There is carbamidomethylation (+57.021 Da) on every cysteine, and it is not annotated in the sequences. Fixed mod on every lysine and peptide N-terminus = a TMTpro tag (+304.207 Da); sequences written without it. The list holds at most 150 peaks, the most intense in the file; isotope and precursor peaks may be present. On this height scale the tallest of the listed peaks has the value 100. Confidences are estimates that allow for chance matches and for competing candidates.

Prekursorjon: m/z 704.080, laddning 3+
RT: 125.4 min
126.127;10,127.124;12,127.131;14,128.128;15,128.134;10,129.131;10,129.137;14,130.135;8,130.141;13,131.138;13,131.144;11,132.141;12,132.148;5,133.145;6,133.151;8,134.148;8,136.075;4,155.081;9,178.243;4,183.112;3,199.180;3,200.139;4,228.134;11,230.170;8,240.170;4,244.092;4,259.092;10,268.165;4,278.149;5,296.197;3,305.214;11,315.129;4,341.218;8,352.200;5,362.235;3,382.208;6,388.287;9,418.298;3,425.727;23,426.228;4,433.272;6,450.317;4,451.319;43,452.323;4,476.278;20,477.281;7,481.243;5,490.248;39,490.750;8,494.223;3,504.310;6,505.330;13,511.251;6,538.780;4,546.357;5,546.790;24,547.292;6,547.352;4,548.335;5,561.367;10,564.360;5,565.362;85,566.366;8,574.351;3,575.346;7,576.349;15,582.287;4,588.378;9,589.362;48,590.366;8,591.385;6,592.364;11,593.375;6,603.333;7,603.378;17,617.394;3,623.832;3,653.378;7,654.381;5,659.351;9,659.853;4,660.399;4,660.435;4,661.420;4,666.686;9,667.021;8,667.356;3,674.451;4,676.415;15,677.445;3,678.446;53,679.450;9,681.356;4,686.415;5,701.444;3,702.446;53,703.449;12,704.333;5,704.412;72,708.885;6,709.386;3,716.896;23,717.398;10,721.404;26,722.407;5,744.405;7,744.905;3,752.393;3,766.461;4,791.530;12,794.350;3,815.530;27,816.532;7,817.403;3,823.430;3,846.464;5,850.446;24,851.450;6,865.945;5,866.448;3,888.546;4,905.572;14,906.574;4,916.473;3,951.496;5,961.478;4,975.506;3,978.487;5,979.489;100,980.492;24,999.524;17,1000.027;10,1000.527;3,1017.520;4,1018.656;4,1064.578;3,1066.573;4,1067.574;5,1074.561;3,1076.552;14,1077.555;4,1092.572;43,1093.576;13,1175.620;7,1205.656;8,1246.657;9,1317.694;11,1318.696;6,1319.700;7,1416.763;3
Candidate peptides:
- SISEEELLNLINK: firm
PTMs: only the fixed ones
Theoretical neutral mass: 2109.2178 Da
Explained intensity: 48%
Bond coverage: 11 of 12
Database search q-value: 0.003
From protein: Bifunctional methylenetetrahydrofolate dehydrogenase/cyclohydrolase, mitochondrial (MTHFD2, P13995)
Residues: 107-119
Neutral mass: 2109.218 Da
Peptide ends: one end was not made by the enzyme
Peak identities: 451.319 y1 +K, 565.362 y2 +N, 678.446 y3 +I, 791.530 y4 +L, 905.572 y5 +N, 1018.656 y6 +L, 505.330 b2 +SI, 592.364 b3 +S, 721.404 b4 +E, 850.446 b5 +E, 979.489 b6 +E, 1092.572 b7 +L, 1205.656 b8 +L, 1319.700 b9 +N, 547.352 y2-H2O, 548.335 y2-NH3, 660.435 y3-H2O, 661.420 y3-NH3, 888.546 y5-NH3, 686.415 y9-H2O^2+, 574.351 b3-H2O, 961.478 b6-H2O, 1074.561 b7-H2O, 951.496 a6, 1064.578 a7, 200.139 internal LN-CO, 228.134 internal LN, 259.092 internal EE, 341.218 internal LLN, 305.214 tag ion, 126.127 reporter, 127.124 reporter, 127.131 reporter, 128.128 reporter, 128.134 reporter, 129.131 reporter, 129.137 reporter, 130.135 reporter, 130.141 reporter, 131.138 reporter, 131.144 reporter, 132.141 reporter, 132.148 reporter, 133.145 reporter, 133.151 reporter, 134.148 reporter, 452.323 y1 iso1, 566.366 y2 iso1, 679.450 y3 iso1, 722.407 b4 iso1, 851.450 b5 iso1, 906.574 y5 iso1, 980.492 b6 iso1, 1093.576 b7 iso1

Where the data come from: The sample was prepared from Homo sapiens. Experimental condition: strain: GSC456; material: glioblastoma stem cells; health: glioblastoma; fraction: 04. Proteins were digested with trypsin. Instrument: Orbitrap Fusion Lumos, HCD.